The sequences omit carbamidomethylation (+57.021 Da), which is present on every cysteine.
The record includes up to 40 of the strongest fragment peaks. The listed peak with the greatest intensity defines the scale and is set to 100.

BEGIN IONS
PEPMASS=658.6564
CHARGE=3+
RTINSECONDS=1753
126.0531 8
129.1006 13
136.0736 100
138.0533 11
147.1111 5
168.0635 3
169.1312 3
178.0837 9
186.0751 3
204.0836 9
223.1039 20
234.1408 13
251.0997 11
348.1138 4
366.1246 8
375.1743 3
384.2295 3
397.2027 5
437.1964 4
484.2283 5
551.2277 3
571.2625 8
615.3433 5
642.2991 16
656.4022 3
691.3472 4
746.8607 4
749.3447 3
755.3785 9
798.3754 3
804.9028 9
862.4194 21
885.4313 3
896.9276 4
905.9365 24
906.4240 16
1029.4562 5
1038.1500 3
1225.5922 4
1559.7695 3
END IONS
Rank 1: YSDVQRPVSGSGVASSYSK [high, 99%]
Monoisotopic mass: 1972.9490 Da
Mass error: -0.8 ppm
Intensity explained: 79%
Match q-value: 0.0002
Neutral mass: 1972.947 Da
Order not fixed by the main ion series: P7-V8, S9-G10, G12-V13
Ions assigned: 129.1006 (y1-H2O), 136.0736 (imm. Y), 147.1111 (y1), 223.1039 (a2), 234.1408 (y2), 251.0997 (b2), 348.1138 (b3-H2O), 366.1246 (b3), 375.1743 (b6^2+), 384.2295 (internal-VQR), 397.2027 (y3), 484.2283 (y4), 571.2625 (y5), 642.2991 (y6), 691.3472 (y14^2+), 746.8607 (y15-NH3^2+), 749.3447 (b6), 755.3785 (y15^2+), 798.3754 (y8), 804.9028 (y16^2+), 862.4194 (y17^2+), 885.4313 (y9), 896.9276 (y18-H2O^2+), 905.9365 (y18^2+), 1029.4562 (y11), 1225.5922 (y13)

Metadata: Species: Arabidopsis thaliana. Proteins were subjected to digestion with trypsin. Instrument: Orbitrap Exploris 480 (fragmentation by HCD).